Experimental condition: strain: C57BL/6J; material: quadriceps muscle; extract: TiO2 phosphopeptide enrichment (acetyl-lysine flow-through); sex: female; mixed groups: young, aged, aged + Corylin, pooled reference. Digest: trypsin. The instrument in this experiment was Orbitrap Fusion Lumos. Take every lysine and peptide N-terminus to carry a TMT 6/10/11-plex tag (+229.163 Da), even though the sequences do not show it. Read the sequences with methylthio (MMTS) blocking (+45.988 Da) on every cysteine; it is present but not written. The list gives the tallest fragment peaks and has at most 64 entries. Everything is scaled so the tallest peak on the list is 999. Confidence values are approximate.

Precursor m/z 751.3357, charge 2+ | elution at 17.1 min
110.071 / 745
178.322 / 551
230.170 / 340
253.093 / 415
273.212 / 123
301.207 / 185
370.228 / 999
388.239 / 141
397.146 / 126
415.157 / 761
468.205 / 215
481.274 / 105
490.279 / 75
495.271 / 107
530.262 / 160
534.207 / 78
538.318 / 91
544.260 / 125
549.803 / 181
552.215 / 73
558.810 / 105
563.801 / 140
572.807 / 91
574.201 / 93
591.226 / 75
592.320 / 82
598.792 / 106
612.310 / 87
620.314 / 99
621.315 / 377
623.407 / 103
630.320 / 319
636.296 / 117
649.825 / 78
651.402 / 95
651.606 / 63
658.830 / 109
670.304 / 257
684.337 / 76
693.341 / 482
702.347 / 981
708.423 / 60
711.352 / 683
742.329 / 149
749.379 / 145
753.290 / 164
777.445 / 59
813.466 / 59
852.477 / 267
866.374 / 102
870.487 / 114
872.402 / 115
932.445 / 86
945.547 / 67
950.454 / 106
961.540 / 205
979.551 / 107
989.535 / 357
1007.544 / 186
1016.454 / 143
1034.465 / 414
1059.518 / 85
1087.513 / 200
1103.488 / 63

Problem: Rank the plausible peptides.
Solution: AS[Phospho]PALGSGHHDGS
Certainty: confident

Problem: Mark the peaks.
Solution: b2-H3PO4 at 370.228, precursor-H3PO4²⁺ at 702.347, y4 at 415.157, imm H at 110.071, internal-HD at 253.093, y11 at 1034.465, b11-H3PO4²⁺ at 621.315, b9-H3PO4 at 989.535, intact tag at 230.170, b8-H3PO4 at 852.477, b11²⁺ at 670.304, b2 at 468.205, b9 at 1087.513, b1 at 301.207, y8 at 753.290, precursor-H2O²⁺ at 742.329, b5 at 749.379, y11-H2O at 1016.454, b10-H3PO4²⁺ at 563.801, y4-H2O at 397.146, b9²⁺ at 544.260, a1 at 273.212, b4 at 636.296, b9-H3PO4²⁺ at 495.271, b8 at 950.454, y9 at 866.374, b5-H3PO4 at 651.402, b4-H3PO4 at 538.318, b8-H2O at 932.445, a9 at 1059.518, y5-H2O at 534.207, b12-H3PO4²⁺ at 649.825, y6-H2O at 591.226, y5 at 552.215, y12-H3PO4 at 1103.488, b6-H3PO4 at 708.423

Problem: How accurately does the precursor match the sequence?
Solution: The m/z calculates to 751.3353, so the error is +0.5 ppm.

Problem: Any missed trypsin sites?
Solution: None present.